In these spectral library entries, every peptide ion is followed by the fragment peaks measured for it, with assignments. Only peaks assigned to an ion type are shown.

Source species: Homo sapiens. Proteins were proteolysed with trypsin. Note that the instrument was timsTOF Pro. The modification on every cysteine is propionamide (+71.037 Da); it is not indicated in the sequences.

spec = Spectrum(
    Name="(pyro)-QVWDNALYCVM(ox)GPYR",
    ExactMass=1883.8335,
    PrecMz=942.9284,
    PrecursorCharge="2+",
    peak_list=[(1188.5448,17.4,"y9"),(1075.4635,39.6,"y8"),(1012.4733,4.5,"y8-CH4SO+i"),(1011.4697,4.2,"y8-CH4SO"),(973.4377,2.6,"b8"),(934.3976,3.0,"precursor-NH3^2"),(933.9197,2.7,"precursor-H2O^2"),(912.4023,41.4,"y7"),(887.4109,2.7,"y14^2"),(848.4073,4.3,"y7-CH4SO"),(810.3781,18.3,"b7"),(792.3696,2.7,"b7-H2O"),(782.3810,3.2,"a7"),(738.3553,14.3,"y6"),(697.2937,100.0,"b6"),(680.2704,3.7,"b6-NH3"),(679.2825,4.3,"b6-H2O"),(674.3643,2.7,"y6-CH4SO"),(639.2889,16.1,"y5"),(626.2601,22.4,"b5"),(512.2227,3.9,"b4"),(492.2562,14.1,"y4"),(474.2460,2.9,"y4-H2O"),(435.2360,3.3,"y3"),(416.1583,6.9,"int(WDN)"),(397.1852,5.2,"b3"),(369.1932,2.9,"a3"),(302.1128,4.0,"int(WD)")]
)
Assignment confidence: confident, 99%

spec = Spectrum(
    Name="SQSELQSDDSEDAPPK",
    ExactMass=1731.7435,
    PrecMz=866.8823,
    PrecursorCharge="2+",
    peak_list=[(1188.5004,51.1,"y11"),(1060.4341,17.9,"y10"),(973.4254,38.0,"y9"),(858.3860,33.2,"y8"),(857.8887,19.8,"precursor-H2O^2"),(857.3649,34.5,"b8-H2O"),(841.3539,48.5,"y8-NH3"),(759.3297,31.6,"y14^2"),(673.3174,32.3,"b6"),(656.3337,16.6,"y6"),(545.2607,61.0,"b5"),(432.1797,29.1,"b4"),(412.2654,20.1,"y4"),(341.2219,100.0,"y3")]
)
Assignment confidence: confident, 99%

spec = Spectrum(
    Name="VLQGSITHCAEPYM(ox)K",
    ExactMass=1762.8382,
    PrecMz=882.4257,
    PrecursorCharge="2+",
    peak_list=[(1210.5922,36.8,"b11"),(1166.4976,16.3,"y9"),(1081.5558,6.6,"b10"),(1065.4474,9.1,"y8"),(1063.5383,6.9,"b10-H2O"),(928.3777,16.2,"y7"),(873.4207,14.4,"precursor-H2O^2"),(850.4259,69.5,"precursor-CH4SO^2"),(832.8926,18.5,"y14^2"),(824.3737,7.2,"y14-NH3^2"),(809.3769,33.0,"b14^2"),(776.3603,8.5,"y13^2"),(754.3394,15.4,"y6"),(744.3504,34.3,"y13-CH4SO^2"),(735.8511,10.3,"b13^2"),(712.3214,27.6,"y12^2"),(683.3079,15.7,"y5"),(665.2900,10.9,"y5-H2O"),(598.3499,8.2,"b6"),(580.3458,29.3,"b6-H2O"),(554.2691,100.0,"y4"),(537.2477,12.5,"y4-NH3"),(490.2675,39.6,"y4-CH4SO"),(485.2734,21.8,"b5"),(467.2655,16.3,"b5-H2O"),(408.1622,24.8,"int(PYM(ox))"),(398.2351,7.0,"b4"),(341.2133,6.4,"b3")]
)
Assignment confidence: confident, 99%

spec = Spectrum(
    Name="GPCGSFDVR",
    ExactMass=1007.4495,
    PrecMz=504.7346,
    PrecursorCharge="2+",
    peak_list=[(854.3820,85.6,"y7"),(837.3625,3.0,"y7-NH3"),(735.2858,5.3,"b7"),(680.3361,100.0,"y6"),(678.2556,5.3,"int(PCGSFD)"),(662.3242,6.6,"y6-H2O"),(623.3100,18.2,"y5"),(536.2842,5.3,"y4"),(476.2219,4.1,"y8^2"),(467.2134,3.6,"y8-H2O^2"),(427.6961,6.6,"y7^2"),(389.2219,5.6,"y3"),(372.1850,4.5,"y3-NH3"),(329.1308,16.5,"b3"),(274.1888,43.6,"y2")]
)
Assignment confidence: confident, 99%